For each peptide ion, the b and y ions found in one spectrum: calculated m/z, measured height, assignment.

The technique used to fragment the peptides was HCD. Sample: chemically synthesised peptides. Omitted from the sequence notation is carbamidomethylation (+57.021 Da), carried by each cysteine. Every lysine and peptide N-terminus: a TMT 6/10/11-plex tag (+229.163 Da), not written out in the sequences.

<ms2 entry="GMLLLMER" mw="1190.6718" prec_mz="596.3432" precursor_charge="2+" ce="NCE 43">
<m_z>175.119 287.192 304.162 418.232 435.202 531.316 548.286 644.400 661.370 757.484 774.454 888.525 905.495 1017.567</m_z>
<height>88 16 8 36 8 77 10 100 7 45 8 7 5 6</height>
<label>"y1" "b1" "y2" "b2" "y3" "b3" "y4" "b4" "y5" "b5" "y6" "b6" "y7" "b7"</label>
</ms2>

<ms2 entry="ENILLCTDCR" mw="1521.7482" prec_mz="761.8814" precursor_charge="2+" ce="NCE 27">
<m_z>175.119 335.150 359.213 450.177 473.256 551.224 586.340 699.424 711.255 812.508 824.339 937.423 972.539 1050.507 1073.586 1164.550 1188.613 1348.644</m_z>
<height>7 100 20 2 12 2 18 26 8 22 10 13 6 5 3 16 54 5</height>
<label>"y1" "y2" "b1" "y3" "b2" "y4" "b3" "b4" "y5" "b5" "y6" "y7" "b6" "y8" "b7" "y9" "b8" "b9"</label>
</ms2>

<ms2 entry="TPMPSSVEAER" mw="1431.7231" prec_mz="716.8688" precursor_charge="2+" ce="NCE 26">
<m_z>175.119 304.162 331.218 375.199 437.717 551.763 559.311 690.342 743.396 830.428 874.427 929.496 1005.467 1058.539 1102.520 1129.576 1258.619</m_z>
<height>21 1 87 15 2 2 14 2 2 4 16 5 2 16 100 4 14</height>
<label>"y1" "y2" "b1" "y3" "y8²⁺" "y10²⁺" "b3" "y6" "b5" "b6" "y8" "b7" "y9" "b8" "y10" "b9" "b10"</label>
</ms2>

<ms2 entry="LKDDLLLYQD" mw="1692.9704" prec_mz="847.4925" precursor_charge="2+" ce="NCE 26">
<m_z>262.103 343.254 425.167 522.329 538.251 578.871 635.413 651.335 700.512 716.944 764.419 780.974 815.539 879.446 930.566 1043.650 1156.734 1269.818 1432.882</m_z>
<height>19 2 15 11 4 51 100 1 2 71 3 65 8 1 10 6 15 21 11</height>
<label>"y2" "b1" "y3" "b5²⁺" "y4" "b6²⁺" "b7²⁺" "y5" "b2" "b8²⁺" "y6" "b9²⁺" "b3" "y7" "b4" "b5" "b6" "b7" "b8"</label>
</ms2>

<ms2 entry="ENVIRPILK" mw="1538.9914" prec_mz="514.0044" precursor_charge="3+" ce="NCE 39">
<m_z>350.252 359.213 376.276 421.258 428.303 469.785 473.256 484.845 489.360 526.327 534.379 572.324 582.869 591.400 602.444 685.408 699.497 841.509</m_z>
<height>12 16 48 71 5 2 42 7 66 7 7 86 9 32 14 30 100 2</height>
<label>"y4²⁺" "b1" "y1" "b5²⁺" "y5²⁺" "b6²⁺" "b2" "y6²⁺" "y2" "b7²⁺" "y7²⁺" "b3" "b8²⁺" "y8²⁺" "y3" "b4" "y4" "b5"</label>
</ms2>

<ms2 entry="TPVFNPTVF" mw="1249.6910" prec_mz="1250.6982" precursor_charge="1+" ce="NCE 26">
<m_z>331.218 463.255 527.339 577.298 674.407 724.366 788.450 885.503 920.488 986.551 1085.619</m_z>
<height>16 6 23 2 35 1 100 5 28 25 70</height>
<label>"b1" "y4" "b3" "y5" "b4" "y6" "b5" "b6" "y8" "b7" "b8"</label>
</ms2>

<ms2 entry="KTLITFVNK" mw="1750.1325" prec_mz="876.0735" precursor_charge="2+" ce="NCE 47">
<m_z>376.276 457.826 490.319 508.349 587.428 589.387 688.476 736.456 801.560 837.503 914.644 1015.692 1162.760</m_z>
<height>49 10 41 8 100 15 68 9 54 11 29 14 4</height>
<label>"y1" "b4²⁺" "y2" "b5²⁺" "b1" "y3" "b2" "y4" "b3" "y5" "b4" "b5" "b6"</label>
</ms2>